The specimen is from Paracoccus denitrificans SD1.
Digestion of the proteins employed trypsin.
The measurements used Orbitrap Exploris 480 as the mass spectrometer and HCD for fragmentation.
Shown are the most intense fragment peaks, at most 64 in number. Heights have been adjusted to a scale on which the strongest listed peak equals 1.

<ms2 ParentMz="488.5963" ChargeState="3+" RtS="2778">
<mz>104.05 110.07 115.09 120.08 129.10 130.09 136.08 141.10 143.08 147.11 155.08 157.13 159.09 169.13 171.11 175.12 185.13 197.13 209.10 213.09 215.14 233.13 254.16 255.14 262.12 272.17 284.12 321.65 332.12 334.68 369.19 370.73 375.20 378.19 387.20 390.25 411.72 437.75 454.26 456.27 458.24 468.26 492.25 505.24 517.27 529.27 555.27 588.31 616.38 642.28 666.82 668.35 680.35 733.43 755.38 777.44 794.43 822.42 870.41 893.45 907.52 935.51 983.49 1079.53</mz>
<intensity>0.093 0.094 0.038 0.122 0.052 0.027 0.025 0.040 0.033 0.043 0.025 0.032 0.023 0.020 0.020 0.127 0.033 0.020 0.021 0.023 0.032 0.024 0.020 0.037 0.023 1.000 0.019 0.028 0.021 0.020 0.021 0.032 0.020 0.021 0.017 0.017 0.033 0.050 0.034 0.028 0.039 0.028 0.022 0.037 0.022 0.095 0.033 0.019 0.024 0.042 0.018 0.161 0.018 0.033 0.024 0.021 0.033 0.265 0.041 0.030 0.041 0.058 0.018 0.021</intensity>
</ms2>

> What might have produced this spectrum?
LWRPDPGLAADPR
Confidence: 99%
Runners-up: none in contention

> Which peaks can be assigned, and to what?
115.09 int. AA-28, 143.08 int. AA, 155.08 int. PG, 157.13 int. LA-28, 159.09 imm. W, 171.11 int. GL, 175.12 y(1), 185.13 int. LA, 213.09 int. PD, 254.16 y(2)-18, 255.14 y(2)-17, 272.17 y(2), 284.12 int. ADP, 334.68 b(5)^2+, 369.19 y(3)-18, 387.20 y(3), 411.72 b(7)^2+, 456.27 b(3), 458.24 y(4), 468.26 b(8)^2+, 529.27 y(5), 555.27 int. WRPD, 668.35 b(5), 794.43 a(7), 822.42 b(7), 893.45 y(9)-18, 907.52 a(8), 935.51 b(8)
Likely co-fragmented peptide: MNSFLDIHNTDR, 3+, precursor 488.23. Ions: 505.24 y(4), 755.38 y(6), 870.41 y(7), 983.49 y(8)